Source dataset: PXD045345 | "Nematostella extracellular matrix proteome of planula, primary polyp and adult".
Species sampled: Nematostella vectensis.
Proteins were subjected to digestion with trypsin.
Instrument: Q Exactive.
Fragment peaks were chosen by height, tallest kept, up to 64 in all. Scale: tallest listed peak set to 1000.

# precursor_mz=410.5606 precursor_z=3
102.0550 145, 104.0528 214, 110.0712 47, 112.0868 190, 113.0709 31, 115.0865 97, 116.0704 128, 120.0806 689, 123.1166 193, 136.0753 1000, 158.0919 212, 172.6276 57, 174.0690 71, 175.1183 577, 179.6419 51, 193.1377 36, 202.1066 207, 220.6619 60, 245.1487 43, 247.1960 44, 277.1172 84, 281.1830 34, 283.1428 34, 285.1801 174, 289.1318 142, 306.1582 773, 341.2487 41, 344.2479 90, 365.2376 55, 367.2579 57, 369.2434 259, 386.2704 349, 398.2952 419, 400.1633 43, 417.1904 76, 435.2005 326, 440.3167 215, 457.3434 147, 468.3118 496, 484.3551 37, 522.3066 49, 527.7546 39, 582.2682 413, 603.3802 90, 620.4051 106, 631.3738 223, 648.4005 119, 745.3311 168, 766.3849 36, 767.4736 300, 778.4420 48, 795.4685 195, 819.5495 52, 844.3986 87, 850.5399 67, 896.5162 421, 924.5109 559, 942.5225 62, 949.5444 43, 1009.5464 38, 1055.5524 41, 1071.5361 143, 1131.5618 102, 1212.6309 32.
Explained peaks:
- y(1)+, 175.1183
- y(2)+, 306.1582
- y(3)+, 435.2005
- y(4)+, 582.2682
- y(5)+, 745.3311
- y(6)+, 844.3986
- b(1)+, 386.2704
- b(3)+, 648.4005
- b(4)+, 795.4685
- b(5)+, 924.5109
- b(6)+, 1055.5524
- y(1)-NH3+, 158.0919
- y(2)-NH3+, 289.1318
- y(3)-H2O+, 417.1904
- b(2)-NH3+, 468.3118
- b(3)-NH3+, 631.3738
- b(4)-NH3+, 778.4420
- a(2)+, 457.3434
- a(3)+, 620.4051
- a(4)+, 767.4736
- a(5)+, 896.5162
- internal FE, 277.1172
- immonium E, 102.0550
- immonium M, 104.0528
- immonium R-NH3, 112.0868
- immonium F, 120.0806
- immonium Y, 136.0753
Ranked matches:
* [+229.1629]-RVYFEMR [high]
Mods: a TMT 6/10/11-plex tag on the N-terminus | Calculated mass: 1228.6590 Da | Precursor error: +0.8 ppm | Matched intensity: 71% | From protein: Uncharacterized protein (NEMVEDRAFT_v1g238064, A7RGF1) | Residues: 335-341 | Species: Nematostella vectensis | Precursor neutral mass: 1228.660 Da